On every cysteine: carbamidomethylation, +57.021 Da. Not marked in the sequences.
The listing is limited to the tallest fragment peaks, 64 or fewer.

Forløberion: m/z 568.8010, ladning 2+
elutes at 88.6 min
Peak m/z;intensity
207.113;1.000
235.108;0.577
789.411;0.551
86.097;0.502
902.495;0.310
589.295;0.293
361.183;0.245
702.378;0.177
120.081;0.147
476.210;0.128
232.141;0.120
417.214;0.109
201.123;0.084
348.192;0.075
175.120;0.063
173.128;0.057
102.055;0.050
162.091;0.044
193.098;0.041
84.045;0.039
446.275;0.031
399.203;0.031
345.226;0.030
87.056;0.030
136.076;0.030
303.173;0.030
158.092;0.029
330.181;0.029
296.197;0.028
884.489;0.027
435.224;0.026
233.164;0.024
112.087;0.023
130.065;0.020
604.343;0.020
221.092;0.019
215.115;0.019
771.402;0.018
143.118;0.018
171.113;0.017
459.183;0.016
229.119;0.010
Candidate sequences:
* SFLSILDEGR	99%
PTMs: none
Chemical formula: C50H81N13O17
Matched intensity: 92%
Neutral mass: 1135.587 Da
Order not shown by the fragments: S1-F2
Explained peaks: 84.045 immonium E-H2O; 86.097 immonium L/I; 102.055 immonium E; 112.087 immonium R-NH3; 120.081 immonium F; 158.092 y1-NH3; 173.128 internal LS-CO; 175.120 y1; 201.123 internal LS; 207.113 a2; 215.115 y2-NH3; 229.119 internal LD; 232.141 y2; 235.108 b2; 330.181 b3-H2O; 348.192 b3; 361.183 y3; 417.214 b4-H2O; 435.224 b4; 459.183 y4-NH3; 476.210 y4; 589.295 y5; 702.378 y6; 771.402 y7-H2O; 789.411 y7; 884.489 y8-H2O; 902.495 y8

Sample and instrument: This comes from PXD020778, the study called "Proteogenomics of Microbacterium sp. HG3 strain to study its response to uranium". The sample originates from Microbacterium sp. Recorded for this sample: strain: HG3. The peptides result from digestion with trypsin. Instrument | Q Exactive HF.